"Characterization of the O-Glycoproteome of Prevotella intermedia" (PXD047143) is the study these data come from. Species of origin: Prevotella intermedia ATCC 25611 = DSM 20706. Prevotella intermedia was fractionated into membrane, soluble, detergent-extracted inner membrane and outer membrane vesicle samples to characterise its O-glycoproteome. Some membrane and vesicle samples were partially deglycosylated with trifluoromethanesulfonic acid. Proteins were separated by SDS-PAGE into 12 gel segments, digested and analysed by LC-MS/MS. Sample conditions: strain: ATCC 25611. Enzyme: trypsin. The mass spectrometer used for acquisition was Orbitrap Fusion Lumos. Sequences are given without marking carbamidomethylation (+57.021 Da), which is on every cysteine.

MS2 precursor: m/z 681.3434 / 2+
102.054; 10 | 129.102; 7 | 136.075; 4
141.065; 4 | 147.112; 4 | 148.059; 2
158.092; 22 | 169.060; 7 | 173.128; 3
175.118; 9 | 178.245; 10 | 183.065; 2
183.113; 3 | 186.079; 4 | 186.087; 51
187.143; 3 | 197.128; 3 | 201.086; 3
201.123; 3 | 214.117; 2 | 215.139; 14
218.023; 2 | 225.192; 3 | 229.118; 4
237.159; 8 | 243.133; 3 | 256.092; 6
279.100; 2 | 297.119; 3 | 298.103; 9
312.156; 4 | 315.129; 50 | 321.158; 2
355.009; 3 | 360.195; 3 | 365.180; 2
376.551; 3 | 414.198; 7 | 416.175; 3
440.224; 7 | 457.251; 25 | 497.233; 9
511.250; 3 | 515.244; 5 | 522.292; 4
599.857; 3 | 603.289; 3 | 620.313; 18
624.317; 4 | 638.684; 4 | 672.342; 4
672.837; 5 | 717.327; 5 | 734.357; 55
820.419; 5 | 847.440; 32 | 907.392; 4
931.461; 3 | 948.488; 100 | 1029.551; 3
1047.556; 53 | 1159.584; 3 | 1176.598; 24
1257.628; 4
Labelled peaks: 175.118 -> y1, 360.195 -> y3, 457.251 -> y4, 620.313 -> y5, 734.357 -> y6, 847.440 -> y7, 948.488 -> y8, 1047.556 -> y9, 1176.598 -> y10, 624.317 -> y11²⁺, 186.087 -> b2, 315.129 -> b3, 414.198 -> b4, 515.244 -> b5, 440.224 -> y4-NH3, 603.289 -> y5-NH3, 717.327 -> y6-NH3, 931.461 -> y8-NH3, 1029.551 -> y9-H2O, 169.060 -> b2-NH3, 297.119 -> b3-H2O, 298.103 -> b3-NH3, 497.233 -> b5-H2O, 158.092 -> a2, 672.342 -> parent-H2O²⁺, 173.128 -> internal-VT-CO, 183.113 -> internal-VT-H2O, 187.143 -> internal-TI-CO, 197.128 -> internal-TI-H2O, 201.086 -> internal-AE, 201.123 -> internal-VT, 215.139 -> internal-TI, 229.118 -> internal-EV, 102.054 -> imm(E), 136.075 -> imm(Y)
Putative peptide: NAEVTINYPNAR
Reliability: 0.99
Molecular formula: C58H92N18O20
Error: -0.9 ppm
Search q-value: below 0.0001
From protein: Alpha-amylase (CUB97_06980, A0A2M8M9V0)
Taxon: Prevotella intermedia
Neutral mass: 1360.672 Da